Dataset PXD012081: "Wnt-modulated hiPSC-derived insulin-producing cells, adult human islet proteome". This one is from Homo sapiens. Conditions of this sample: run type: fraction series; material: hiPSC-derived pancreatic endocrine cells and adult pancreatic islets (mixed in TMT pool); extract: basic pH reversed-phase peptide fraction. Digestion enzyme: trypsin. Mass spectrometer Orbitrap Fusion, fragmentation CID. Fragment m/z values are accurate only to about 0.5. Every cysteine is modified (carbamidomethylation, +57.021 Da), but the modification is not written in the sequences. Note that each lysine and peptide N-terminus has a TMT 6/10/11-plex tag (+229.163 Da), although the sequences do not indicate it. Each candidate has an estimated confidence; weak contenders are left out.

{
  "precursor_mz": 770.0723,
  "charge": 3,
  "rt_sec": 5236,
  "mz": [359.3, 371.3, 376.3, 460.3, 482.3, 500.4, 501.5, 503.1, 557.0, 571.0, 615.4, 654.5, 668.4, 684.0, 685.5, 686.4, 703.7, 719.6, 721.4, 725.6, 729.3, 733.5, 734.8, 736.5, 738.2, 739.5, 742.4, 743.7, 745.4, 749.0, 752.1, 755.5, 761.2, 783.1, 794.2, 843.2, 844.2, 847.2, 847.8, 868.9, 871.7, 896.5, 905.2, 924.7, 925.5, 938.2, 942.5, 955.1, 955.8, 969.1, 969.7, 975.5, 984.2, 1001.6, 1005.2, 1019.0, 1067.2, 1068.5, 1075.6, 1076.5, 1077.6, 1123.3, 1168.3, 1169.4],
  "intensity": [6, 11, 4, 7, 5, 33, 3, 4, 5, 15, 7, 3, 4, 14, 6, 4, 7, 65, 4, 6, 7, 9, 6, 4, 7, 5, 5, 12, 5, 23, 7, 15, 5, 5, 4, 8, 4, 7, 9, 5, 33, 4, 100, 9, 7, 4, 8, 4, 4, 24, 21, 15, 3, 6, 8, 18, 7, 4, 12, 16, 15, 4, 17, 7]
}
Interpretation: ETPQGELRPEVVEDEVPR
Certainty: very high, 99%
Not ruled out: -
Modified residues: only the fixed ones
Calculated mass: 2307.1909 Da
Precursor error: +1.8 ppm
Matched intensity: 56%
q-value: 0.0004
Source protein: SH3 domain-binding protein 5-like (SH3BP5L, Q7L8J4)
Residues: 12-29
Neutral mass: 2307.195 Da
What each peak is: 371.3 -> y3, 500.4 -> y4, 615.4 -> y5, 942.5 -> y8, 719.6 -> y12(2+), 975.5 -> y17(2+), 359.3 -> b1, 460.3 -> b2, 685.5 -> b4, 742.4 -> b5, 871.7 -> b6, 571.0 -> b8(2+), 684.0 -> b10(2+), 733.5 -> b11(2+), 783.1 -> b12(2+), 847.8 -> b13(2+), 905.2 -> b14(2+), 969.7 -> b15(2+), 1019.0 -> b16(2+), 482.3 -> y4-H2O, 668.4 -> b4-NH3, 501.5 -> y4 M+1